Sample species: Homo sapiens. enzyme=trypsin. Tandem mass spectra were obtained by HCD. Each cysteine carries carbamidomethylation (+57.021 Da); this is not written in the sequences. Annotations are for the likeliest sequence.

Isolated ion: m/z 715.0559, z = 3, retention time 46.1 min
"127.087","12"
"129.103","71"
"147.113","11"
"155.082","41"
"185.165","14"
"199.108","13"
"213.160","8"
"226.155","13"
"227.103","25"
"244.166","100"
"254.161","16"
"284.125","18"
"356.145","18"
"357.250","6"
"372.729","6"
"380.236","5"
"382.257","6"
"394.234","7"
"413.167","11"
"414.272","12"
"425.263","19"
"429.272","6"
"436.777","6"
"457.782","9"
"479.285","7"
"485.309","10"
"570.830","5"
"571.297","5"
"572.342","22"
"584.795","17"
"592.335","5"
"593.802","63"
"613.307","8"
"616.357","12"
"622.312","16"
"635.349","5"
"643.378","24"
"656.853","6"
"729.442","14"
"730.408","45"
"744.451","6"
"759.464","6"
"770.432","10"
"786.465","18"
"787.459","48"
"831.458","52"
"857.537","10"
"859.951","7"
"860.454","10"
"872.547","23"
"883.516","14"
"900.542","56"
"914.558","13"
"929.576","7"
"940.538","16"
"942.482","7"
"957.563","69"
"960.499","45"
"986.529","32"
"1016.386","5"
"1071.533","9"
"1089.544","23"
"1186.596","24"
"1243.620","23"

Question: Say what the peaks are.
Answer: 244.166 -> y2, 129.103 -> y1-H2O, 957.563 -> b9, 593.802 -> y12²⁺, 900.542 -> b8, 831.458 -> y9, 787.459 -> b7, 960.499 -> y10, 730.408 -> y8, 155.082 -> GP internal, 986.529 -> y20²⁺, 227.103 -> PE internal, 643.378 -> y7, 1186.596 -> y12, 1243.620 -> y13, 872.547 -> a8, 1089.544 -> y11, 572.342 -> y6, 425.263 -> b3, 284.125 -> GPE internal, 356.145 -> PEE internal, 584.795 -> y12-H2O²⁺, 254.161 -> PR internal, 622.312 -> y13²⁺, 940.538 -> b9-NH3, 883.516 -> b8-NH3, 199.108 -> PE-CO internal, 226.155 -> y2-H2O, 414.272 -> y4, 616.357 -> PRPPPA internal, 127.087 -> GP-CO internal, 147.113 -> y1, 413.167 -> GPEE internal, 485.309 -> y5, 860.454 -> y18²⁺ isotope, 770.432 -> b7-NH3, 1071.533 -> y11-H2O, 613.307 -> y13-H2O²⁺, 394.234 -> b7²⁺, 942.482 -> y10-H2O, 859.951 -> y18²⁺, 479.285 -> b9²⁺, 759.464 -> a7, 357.250 -> y3, 656.853 -> b12²⁺, 592.335 -> b11²⁺

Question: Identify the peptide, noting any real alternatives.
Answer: (carb)-KPRPPPALGPEETSASAGLPK (prob. 99%)

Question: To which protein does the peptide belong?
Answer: Protein SET (SET, Q01105), residues 15 to 35.

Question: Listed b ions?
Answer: b3, b7, b8, b9, b11 and b12.

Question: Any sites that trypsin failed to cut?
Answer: Missed cleavages: none.

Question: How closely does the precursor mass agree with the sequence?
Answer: A theoretical m/z of 715.0550 puts the error at +1.2 ppm.